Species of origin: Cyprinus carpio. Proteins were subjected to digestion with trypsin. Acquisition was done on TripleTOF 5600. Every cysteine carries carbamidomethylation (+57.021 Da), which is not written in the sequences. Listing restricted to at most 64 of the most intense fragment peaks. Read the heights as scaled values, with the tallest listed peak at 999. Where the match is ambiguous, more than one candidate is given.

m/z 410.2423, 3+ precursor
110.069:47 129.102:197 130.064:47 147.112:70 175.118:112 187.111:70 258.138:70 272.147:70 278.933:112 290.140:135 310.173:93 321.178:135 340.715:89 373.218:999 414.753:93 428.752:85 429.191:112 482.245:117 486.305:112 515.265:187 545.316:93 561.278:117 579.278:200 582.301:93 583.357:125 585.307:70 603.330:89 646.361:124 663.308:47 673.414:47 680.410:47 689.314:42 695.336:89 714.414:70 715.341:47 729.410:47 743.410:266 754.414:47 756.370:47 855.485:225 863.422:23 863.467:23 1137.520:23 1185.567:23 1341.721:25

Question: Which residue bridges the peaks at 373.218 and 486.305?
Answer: The gap comes to 113.087. The residue that fits is leucine or isoleucine (L/I), residue mass 113.084.

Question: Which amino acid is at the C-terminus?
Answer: R (arginine).

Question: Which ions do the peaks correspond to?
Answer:
| m/z | ion |
|---|---|
| 373.218 | y3 |
| 743.410 | b6 |
| 129.102 | b2(2+) |
| 583.357 | y5 |
| 646.361 | b5 |
| 175.118 | y1 |
| 486.305 | y4 |
| 340.715 | y6(2+) |
| 428.752 | b7(2+) |
| 187.111 | y3(2+) |
| 680.410 | y6 |

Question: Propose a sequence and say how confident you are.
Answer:
1) KKYEPPIPTR (99%)

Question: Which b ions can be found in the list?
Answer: b2, b5, b6 and b7.

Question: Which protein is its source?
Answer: 26S proteasome regulatory subunit 4 (LOC109072233, A0A8C1MJ62), residues 51 to 60; it is shared, with other genes numbering 11.

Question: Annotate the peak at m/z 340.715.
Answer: The m/z 340.715 peak is y6(2+), meaning the last 6 residues (PPIPTR), charge 2+.

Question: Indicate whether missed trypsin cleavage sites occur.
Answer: 2 left uncut: after K1 and K2.